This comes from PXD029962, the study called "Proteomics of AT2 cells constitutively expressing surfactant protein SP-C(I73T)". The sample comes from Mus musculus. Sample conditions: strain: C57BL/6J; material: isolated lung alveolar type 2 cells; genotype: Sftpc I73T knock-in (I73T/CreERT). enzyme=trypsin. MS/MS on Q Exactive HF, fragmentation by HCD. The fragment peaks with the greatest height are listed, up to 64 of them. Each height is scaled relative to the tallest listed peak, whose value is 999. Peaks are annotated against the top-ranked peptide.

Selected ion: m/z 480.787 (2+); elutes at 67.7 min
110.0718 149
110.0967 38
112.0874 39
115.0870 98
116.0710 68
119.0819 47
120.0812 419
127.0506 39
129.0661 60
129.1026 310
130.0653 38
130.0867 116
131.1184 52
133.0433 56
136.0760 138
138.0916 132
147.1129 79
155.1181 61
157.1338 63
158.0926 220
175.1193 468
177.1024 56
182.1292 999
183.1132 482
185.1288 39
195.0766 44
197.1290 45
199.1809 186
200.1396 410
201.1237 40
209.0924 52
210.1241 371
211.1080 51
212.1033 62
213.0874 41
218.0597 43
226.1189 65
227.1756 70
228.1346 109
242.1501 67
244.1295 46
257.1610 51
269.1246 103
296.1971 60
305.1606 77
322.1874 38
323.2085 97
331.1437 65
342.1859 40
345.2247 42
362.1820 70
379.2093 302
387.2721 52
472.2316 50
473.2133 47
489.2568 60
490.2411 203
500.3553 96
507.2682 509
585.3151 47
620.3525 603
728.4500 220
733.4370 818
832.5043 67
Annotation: y1 at 175.1193 | y2 at 322.1874 | y3 at 379.2093 | y4 at 507.2682 | y5 at 620.3525 | y6 at 733.4370 | y7 at 832.5043 | b2 at 228.1346 | y1-NH3 at 158.0926 | y2-NH3 at 305.1606 | y3-NH3 at 362.1820 | y4-H2O at 489.2568 | y4-NH3 at 490.2411 | b2-H2O at 210.1241 | b2-NH3 at 211.1080 | b3-H2O at 323.2085 | a2 at 200.1396 | II-CO internal at 199.1809 | II internal at 227.1756 | IQ internal at 242.1501 | Imm-R-NH3 at 112.0874 | Imm-F at 120.0812
Best hit: QVIIQGFR, near certain, 99%
PTMs: none; Elemental formula: C44H73N13O11; Calculated monoisotopic mass: 959.5553 Da; Cleavages seen: 7 of 7; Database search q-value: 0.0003; Protein match: Structural maintenance of chromosomes protein 3 (Smc3, Q9CW03); Neutral mass: 959.559 Da